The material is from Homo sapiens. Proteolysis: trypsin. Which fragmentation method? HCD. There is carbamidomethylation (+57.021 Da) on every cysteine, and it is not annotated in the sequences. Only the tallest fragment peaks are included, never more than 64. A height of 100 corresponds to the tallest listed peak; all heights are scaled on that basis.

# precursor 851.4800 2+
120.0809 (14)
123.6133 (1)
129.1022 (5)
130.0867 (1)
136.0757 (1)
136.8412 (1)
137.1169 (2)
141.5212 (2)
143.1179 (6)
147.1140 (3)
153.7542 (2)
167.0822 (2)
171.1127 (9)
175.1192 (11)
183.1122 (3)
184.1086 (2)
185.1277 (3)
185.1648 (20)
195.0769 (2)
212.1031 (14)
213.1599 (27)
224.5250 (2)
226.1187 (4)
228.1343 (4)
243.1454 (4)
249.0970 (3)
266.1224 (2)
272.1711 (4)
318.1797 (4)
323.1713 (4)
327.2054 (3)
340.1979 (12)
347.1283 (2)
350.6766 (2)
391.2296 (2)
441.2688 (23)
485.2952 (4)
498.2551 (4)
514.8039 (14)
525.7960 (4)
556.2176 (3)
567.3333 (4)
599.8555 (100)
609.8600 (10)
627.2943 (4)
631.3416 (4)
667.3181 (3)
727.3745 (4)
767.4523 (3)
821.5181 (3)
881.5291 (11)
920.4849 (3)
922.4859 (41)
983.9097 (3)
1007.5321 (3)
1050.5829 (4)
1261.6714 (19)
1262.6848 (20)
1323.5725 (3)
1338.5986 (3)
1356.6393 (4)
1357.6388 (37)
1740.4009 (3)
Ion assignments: 175.1192 y1 | 498.2551 y3 | 627.2943 y4 | 922.4859 y7 | 1050.5829 y8 | 525.7960 y8++ | 1261.6714 y10 | 631.3416 y10++ | 213.1599 b2 | 441.2688 b4 | 185.1648 a2 | 340.1979 int(PNK) | 1262.6848 y10 isotope
Peptide candidates:
- IVLN[Deamidated]PNKPVVEWHR, probability 85%
- IVLNPNKPVVEWHR as its M+1 isotope, probability 15%
The 1 Da shift has two readings: isotope or deamidation.
Formula: C79H124N22O20
Cleavages seen: 7 of 13
Protein's organism: Homo sapiens
Observed mass: 1700.945 Da
Residues the ladder does not order: I1-V2, L3-N4, P5-N6, P8-V10, W12-H13